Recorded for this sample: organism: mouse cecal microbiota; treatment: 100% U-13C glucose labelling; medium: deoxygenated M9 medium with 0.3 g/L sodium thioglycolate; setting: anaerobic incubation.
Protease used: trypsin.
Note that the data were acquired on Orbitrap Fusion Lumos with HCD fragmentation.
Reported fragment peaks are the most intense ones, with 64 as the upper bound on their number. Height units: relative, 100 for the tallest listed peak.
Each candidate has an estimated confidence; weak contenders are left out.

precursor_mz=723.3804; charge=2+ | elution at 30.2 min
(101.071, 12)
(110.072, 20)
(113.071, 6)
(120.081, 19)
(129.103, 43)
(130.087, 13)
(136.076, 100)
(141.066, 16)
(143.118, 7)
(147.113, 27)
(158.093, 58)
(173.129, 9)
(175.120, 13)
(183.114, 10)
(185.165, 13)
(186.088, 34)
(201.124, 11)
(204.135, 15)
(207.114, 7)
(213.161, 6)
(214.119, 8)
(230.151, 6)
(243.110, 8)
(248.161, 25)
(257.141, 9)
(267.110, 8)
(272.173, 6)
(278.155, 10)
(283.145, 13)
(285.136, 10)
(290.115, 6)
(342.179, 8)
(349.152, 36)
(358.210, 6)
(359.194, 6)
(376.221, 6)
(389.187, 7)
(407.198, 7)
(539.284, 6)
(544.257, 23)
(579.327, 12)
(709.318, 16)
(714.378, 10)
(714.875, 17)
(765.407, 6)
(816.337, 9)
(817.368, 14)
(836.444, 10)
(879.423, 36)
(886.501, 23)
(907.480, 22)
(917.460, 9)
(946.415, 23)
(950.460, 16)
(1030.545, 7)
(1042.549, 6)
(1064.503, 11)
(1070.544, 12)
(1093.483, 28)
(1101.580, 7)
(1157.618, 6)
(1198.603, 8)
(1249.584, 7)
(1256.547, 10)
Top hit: RPIPDWAAYQTK (0.99)
Observed mass: 1444.746 Da
Peak assignments:
(101.071, 12) <imm Q>
(110.072, 20) <unassigned>
(113.071, 6) <unassigned>
(120.081, 19) <unassigned>
(129.103, 43) <y1-H2O>
(130.087, 13) <y1-NH3>
(136.076, 100) <imm Y>
(141.066, 16) <unassigned>
(143.118, 7) <unassigned>
(147.113, 27) <y1>
(158.093, 58) <unassigned>
(173.129, 9) <unassigned>
(175.120, 13) <unassigned>
(183.114, 10) <unassigned>
(185.165, 13) <unassigned>
(186.088, 34) <unassigned>
(201.124, 11) <unassigned>
(204.135, 15) <unassigned>
(207.114, 7) <unassigned>
(213.161, 6) <unassigned>
(214.119, 8) <unassigned>
(230.151, 6) <y2-H2O>
(243.110, 8) <unassigned>
(248.161, 25) <y2>
(257.141, 9) <unassigned>
(267.110, 8) <unassigned>
(272.173, 6) <unassigned>
(278.155, 10) <unassigned>
(283.145, 13) <unassigned>
(285.136, 10) <unassigned>
(290.115, 6) <unassigned>
(342.179, 8) <unassigned>
(349.152, 36) <unassigned>
(358.210, 6) <y3-H2O>
(359.194, 6) <y3-NH3>
(376.221, 6) <y3>
(389.187, 7) <unassigned>
(407.198, 7) <unassigned>
(539.284, 6) <y4>
(544.257, 23) <unassigned>
(579.327, 12) <b5>
(709.318, 16) <unassigned>
(714.378, 10) <precursor-H2O^2+>
(714.875, 17) <precursor-NH3^2+>
(765.407, 6) <b6>
(816.337, 9) <unassigned>
(817.368, 14) <unassigned>
(836.444, 10) <b7>
(879.423, 36) <unassigned>
(886.501, 23) <unassigned>
(907.480, 22) <b8>
(917.460, 9) <unassigned>
(946.415, 23) <unassigned>
(950.460, 16) <unassigned>
(1030.545, 7) <unassigned>
(1042.549, 6) <a9>
(1064.503, 11) <unassigned>
(1070.544, 12) <b9>
(1093.483, 28) <unassigned>
(1101.580, 7) <unassigned>
(1157.618, 6) <unassigned>
(1198.603, 8) <b10>
(1249.584, 7) <unassigned>
(1256.547, 10) <unassigned>